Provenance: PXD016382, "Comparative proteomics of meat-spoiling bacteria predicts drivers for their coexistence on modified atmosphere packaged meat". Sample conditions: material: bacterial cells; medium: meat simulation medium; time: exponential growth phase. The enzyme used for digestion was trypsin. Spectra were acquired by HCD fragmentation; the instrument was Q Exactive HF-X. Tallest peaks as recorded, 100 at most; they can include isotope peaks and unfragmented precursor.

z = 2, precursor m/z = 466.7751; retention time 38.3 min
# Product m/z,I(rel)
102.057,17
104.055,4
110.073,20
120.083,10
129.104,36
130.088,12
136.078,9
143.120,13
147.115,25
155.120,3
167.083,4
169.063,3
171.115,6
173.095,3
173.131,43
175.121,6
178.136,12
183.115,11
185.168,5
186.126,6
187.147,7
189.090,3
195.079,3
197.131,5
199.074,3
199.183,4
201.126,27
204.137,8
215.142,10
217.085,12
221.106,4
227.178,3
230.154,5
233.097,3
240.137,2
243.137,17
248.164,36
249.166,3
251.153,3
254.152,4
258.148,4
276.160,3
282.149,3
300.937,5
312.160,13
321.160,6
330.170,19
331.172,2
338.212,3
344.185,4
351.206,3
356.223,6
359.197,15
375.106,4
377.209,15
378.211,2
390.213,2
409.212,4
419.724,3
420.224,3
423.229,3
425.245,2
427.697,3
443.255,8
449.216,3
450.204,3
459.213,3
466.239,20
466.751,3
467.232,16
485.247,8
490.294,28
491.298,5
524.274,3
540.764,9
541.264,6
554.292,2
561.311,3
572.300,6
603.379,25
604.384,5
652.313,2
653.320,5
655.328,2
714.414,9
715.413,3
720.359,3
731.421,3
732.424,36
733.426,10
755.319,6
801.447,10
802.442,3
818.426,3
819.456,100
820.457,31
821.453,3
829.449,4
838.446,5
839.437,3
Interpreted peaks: 147.12 = y1, 248.16 = y2, 377.21 = y3, 490.29 = y4, 603.38 = y5, 732.42 = y6, 819.46 = y7, 201.13 = b2, 330.17 = b3, 443.26 = b4, 129.10 = y1-H2O, 130.09 = y1-NH3, 230.15 = y2-H2O, 359.20 = y3-H2O, 714.41 = y6-H2O, 801.45 = y7-H2O, 183.12 = b2-H2O, 312.16 = b3-H2O, 425.25 = b4-H2O, 173.13 = a2, 189.09 = internal SE-CO, 199.07 = internal SE-H2O, 199.18 = internal IL-CO, 215.14 = internal EI-CO, 217.09 = internal SE, 227.18 = internal IL, 243.14 = internal EI, 338.21 = internal EIL-H2O, 344.19 = internal LET, 356.22 = internal EIL, 102.06 = imm E, 249.17 = y2+i, 331.17 = b3+i, 378.21 = y3+i, 491.30 = y4+i, 604.38 = y5+i, 715.41 = y6-H2O+i, 733.43 = y6+i, 820.46 = y7+i, 821.45 = y7+2i
Call: ISEILETK
Estimated probability: 99%
Also possible: none
Mods: none; Molecular formula: C41H73N9O15; Calculated monoisotopic mass: 931.5226 Da; Error: +14.0 ppm; Cleavages seen: 7 of 7; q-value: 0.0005; Protein match: ABC transporter ATP-binding protein/permease (MX635_11705, A0AAW8RHD1); Position in protein: 305-312; Taxon: Carnobacterium divergens; Neutral mass: 931.536 Da; Order not shown by the fragments: none
Probably mixed in: EGLEMGKETFEK [z=3] - 276.16 = y2, 423.23 = y3, 524.27 = y4, 653.32 = y5, 838.45 = y7